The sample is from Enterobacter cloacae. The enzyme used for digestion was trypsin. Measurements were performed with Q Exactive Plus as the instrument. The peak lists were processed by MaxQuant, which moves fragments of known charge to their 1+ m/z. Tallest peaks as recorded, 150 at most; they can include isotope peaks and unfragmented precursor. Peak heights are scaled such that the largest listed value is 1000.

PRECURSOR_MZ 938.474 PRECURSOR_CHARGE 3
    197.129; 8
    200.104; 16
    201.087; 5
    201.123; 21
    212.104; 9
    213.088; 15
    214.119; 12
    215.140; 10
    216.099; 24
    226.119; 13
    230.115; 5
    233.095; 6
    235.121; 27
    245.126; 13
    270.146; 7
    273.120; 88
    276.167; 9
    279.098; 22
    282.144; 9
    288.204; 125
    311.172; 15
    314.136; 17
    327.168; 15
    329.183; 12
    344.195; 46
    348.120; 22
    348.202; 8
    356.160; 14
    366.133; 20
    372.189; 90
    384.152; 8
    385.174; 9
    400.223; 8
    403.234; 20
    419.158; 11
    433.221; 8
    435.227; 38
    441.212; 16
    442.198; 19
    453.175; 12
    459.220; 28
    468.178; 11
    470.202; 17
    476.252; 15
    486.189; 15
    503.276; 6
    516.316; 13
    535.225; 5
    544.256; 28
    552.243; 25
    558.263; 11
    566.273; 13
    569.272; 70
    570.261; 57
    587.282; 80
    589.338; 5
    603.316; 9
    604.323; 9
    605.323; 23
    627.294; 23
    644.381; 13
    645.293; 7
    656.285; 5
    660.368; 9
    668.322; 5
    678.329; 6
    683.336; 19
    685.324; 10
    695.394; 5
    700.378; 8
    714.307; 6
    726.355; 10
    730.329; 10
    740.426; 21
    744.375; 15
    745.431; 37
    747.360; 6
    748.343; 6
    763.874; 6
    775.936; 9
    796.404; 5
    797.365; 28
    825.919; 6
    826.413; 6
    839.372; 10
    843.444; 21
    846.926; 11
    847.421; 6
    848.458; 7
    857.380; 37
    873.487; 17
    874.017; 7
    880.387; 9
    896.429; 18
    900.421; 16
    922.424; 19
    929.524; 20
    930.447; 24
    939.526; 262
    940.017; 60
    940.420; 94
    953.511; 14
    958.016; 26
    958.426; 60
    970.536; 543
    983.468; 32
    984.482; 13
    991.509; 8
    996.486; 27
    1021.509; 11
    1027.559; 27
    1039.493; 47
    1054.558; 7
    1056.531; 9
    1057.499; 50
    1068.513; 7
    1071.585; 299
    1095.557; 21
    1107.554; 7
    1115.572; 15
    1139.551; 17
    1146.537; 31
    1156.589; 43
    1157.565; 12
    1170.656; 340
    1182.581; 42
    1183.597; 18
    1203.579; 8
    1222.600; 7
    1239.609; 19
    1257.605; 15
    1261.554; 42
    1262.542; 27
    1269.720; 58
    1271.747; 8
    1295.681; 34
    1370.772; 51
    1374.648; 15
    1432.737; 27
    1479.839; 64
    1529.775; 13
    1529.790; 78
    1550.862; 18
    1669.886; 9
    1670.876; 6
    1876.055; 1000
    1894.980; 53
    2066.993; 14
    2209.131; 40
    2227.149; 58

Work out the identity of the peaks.
y2 +LR = 288.204, y3 +D = 403.234, y4 +I = 516.316, y5 +Q = 644.381, y6 +T = 745.431, y7 +Q = 873.487, y8 +P = 970.536, y9 +T = 1071.585, y10 +V = 1170.656, y11 +V = 1269.720, y12 +T = 1370.772, y16 = 1669.886, y21 = 2227.149, b3 +SAN = 273.120, b4 +V = 372.189, b5 +S = 459.220, b6 +Q = 587.282, b9 +PDT = 900.421, y8-NH3 = 953.511, y9-NH3 = 1054.558, y20-H2O²⁺ = 1056.531, y21-H2O = 2209.131, b5-H2O = 441.212, b5-NH3 = 442.198, b6-H2O = 569.272, b6-NH3 = 570.261, a3 = 245.126, a4 = 344.195, int(TV) = 201.123, int(QT-H2O) = 212.104, int(PD) = 213.088, int(NV) = 214.119, int(SQ) = 216.099, int(QP) = 226.119, int(QT) = 230.115, int(QTV-H2O) = 311.172, int(PDT) = 314.136, int(TPQ) = 327.168, int(QTV) = 329.183, int(PFGGGQ) = 544.256, int(PDTPF) = 558.263, int(PQTQID) = 683.336, y16+i = 1670.876

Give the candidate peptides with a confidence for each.
SANVSQPDTPFGGGQTVVTPQTQIDLR (99%)

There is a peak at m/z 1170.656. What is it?
The peak at m/z 1170.656 is y10: the last 10 residues (VTPQTQIDLR), charge 1+.

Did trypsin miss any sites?
None.